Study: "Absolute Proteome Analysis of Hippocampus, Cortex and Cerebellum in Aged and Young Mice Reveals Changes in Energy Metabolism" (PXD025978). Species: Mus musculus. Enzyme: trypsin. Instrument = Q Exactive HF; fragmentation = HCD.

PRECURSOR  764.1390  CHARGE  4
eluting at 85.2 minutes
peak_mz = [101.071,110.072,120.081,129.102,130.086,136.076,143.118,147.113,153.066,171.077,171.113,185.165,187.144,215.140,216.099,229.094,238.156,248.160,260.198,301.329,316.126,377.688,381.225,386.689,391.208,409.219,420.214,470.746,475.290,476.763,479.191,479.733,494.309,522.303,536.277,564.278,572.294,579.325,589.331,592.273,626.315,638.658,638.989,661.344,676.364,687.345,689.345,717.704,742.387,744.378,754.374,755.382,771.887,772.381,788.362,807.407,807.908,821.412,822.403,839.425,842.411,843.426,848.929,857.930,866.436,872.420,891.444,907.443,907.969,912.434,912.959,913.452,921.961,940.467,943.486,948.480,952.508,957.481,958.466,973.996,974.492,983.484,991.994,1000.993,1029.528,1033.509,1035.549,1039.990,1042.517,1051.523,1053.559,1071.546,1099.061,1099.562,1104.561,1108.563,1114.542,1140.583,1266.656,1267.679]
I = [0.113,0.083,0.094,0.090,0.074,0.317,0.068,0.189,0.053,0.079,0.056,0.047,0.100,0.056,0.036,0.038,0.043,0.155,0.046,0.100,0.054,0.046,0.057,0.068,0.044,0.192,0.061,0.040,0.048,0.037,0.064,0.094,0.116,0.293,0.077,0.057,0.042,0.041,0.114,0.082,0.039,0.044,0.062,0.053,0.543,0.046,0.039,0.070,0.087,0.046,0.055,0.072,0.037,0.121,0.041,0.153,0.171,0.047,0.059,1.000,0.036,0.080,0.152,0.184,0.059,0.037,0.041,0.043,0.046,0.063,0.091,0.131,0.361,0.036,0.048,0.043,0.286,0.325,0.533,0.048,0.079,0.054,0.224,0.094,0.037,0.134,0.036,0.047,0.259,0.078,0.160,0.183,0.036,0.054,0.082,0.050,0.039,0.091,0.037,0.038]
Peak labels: y1 +K = 147.113; y2 +T = 248.160; y4 +NI = 475.290; y5 +N = 589.331; y6 +S = 676.364; y7 +Y = 839.425; y7(2+) = 420.214; y8 +L = 952.508; y8(2+) = 476.763; y9 +T = 1053.559; y10 +S = 1140.583; y17(2+) = 943.486; y18(2+) +P = 991.994; b2 +GI = 171.113; b4 +TH = 409.219; b5 +I = 522.303; b6 +G = 579.325; b7 +Y = 742.387; b8 +T = 843.426; b9 +D = 958.466; b9(2+) = 479.733; b10 +L = 1071.546; b10(2+) = 536.277; b14(2+) = 771.887; b15(2+) +A = 807.407; b16(2+) +T = 857.930; b16(3+) = 572.294; b17(2+) +Q = 921.961; b18(2+) +A = 957.481; b18(3+) = 638.658; b19(2+) +S = 1000.993; b20(2+) +T = 1051.523; b23(3+) +LYS = 822.403; y1-H2O = 129.102; y1-NH3 = 130.086; y7-H2O = 821.412; y9-H2O = 1035.549; y12-H2O(2+) = 661.344; y16-NH3(2+) = 891.444; y18-NH3(2+) = 983.484; b4-H2O = 391.208; b9-H2O = 940.467; b16-H2O(2+) = 848.929; b17-H2O(2+) = 912.959; b17-NH3(2+) = 913.452; b18-H2O(2+) = 948.480; b20-H2O(2+) = 1042.517; b21-H2O(2+) = 1099.061; b21-NH3(2+) = 1099.562; a2 = 143.118; a4 = 381.225; a5 = 494.309; internal IT-CO = 187.144; internal IT = 215.140; internal NN = 229.094; internal SNN = 316.126; internal YSNN = 479.191; imm. Q = 101.071; imm. H = 110.072; imm. Y = 136.076; b18(3+) iso1 = 638.989; b15(2+) iso1 = 807.908
Plausible peptides:
1. GITHIGYTDLPSRMATQASTLYSNNITK 99%
Theoretical neutral mass: 3052.5288 Da | Mass error: -0.6 ppm | Explained intensity: 79% | Observed mass: 3052.527 Da | Residues the ladder does not order: G1-I2, T3-H4, S12-M14, N25-I26